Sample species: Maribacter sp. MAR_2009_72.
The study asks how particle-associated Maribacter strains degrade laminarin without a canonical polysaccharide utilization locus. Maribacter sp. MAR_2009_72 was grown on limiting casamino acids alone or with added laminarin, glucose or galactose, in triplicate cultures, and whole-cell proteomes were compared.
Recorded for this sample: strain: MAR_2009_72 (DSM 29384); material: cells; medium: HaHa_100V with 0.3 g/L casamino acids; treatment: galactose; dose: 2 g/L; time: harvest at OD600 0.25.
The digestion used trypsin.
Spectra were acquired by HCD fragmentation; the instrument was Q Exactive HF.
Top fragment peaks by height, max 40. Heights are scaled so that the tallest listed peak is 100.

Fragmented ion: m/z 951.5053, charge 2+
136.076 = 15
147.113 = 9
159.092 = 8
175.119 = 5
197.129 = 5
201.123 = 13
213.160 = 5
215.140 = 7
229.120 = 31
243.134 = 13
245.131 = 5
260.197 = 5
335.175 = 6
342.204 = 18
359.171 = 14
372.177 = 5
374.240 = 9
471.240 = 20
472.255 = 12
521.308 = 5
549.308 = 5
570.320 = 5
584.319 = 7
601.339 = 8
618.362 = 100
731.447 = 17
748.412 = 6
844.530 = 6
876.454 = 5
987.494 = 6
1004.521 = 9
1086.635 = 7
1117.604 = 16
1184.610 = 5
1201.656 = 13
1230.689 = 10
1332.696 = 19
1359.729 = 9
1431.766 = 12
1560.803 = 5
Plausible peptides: {"VELEVMDNQLLPFNLK": 0.99}
Mods: none | Molecular formula: C86H140N20O26S | Monoisotopic mass: 1900.9968 Da | Precursor mass error: -0.4 ppm | Matched intensity: 75% | Observed mass: 1900.996 Da | Order taken from the database: V1-E2, N8-Q9
Ion assignments:
y1+: 147.113
y2+: 260.197
y3+: 374.240
y4+: 521.308
y5+: 618.362
y6+: 731.447
y7+: 844.530
y9+: 1086.635
y10+: 1201.656
y10++: 601.339
y11+: 1332.696
y12+: 1431.766
y13+: 1560.803
b2+: 229.120
b3+: 342.204
b4+: 471.240
b5+: 570.320
a2+: 201.123
int(EL-CO): 215.140
int(EL): 243.134
int(PF): 245.131
int(PFN): 359.171
int(ELE): 372.177
int(LPFN): 472.255